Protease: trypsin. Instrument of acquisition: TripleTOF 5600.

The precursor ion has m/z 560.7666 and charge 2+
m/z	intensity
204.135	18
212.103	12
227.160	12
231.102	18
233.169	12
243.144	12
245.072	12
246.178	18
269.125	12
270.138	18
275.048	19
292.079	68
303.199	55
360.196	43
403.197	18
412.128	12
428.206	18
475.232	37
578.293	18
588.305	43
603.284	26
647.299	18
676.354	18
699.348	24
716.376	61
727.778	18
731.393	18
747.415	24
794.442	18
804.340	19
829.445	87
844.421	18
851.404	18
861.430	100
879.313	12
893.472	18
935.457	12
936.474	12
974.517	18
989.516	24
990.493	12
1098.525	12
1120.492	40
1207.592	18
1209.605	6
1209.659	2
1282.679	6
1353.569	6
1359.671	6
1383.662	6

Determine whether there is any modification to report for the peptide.
Yes, list carbamidomethylation on C2.

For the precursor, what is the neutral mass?
Taking the proton mass 1.00728 off the m/z and then multiplying by 2 gives 1119.519 Da.

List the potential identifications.
MC[+57.0215]LQIDNAR (almost certain, 99%)

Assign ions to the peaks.
y(3) = 360.20 | y(4) = 475.23 | y(5) = 588.31 | y(6) = 716.38 | y(7) = 829.45 | b(2) = 292.08 | y(6)-NH3 = 699.35

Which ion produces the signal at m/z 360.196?
m/z 360.196 is identified as y(3), representing the last 3 residues (NAR), charge 1+.

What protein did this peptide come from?
Keratin, type I cytoskeletal 18 (krt18, O57607), residues 159 to 167; number of other genes with the same peptide: 2.

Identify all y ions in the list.
y3, y4, y5, y6 and y7.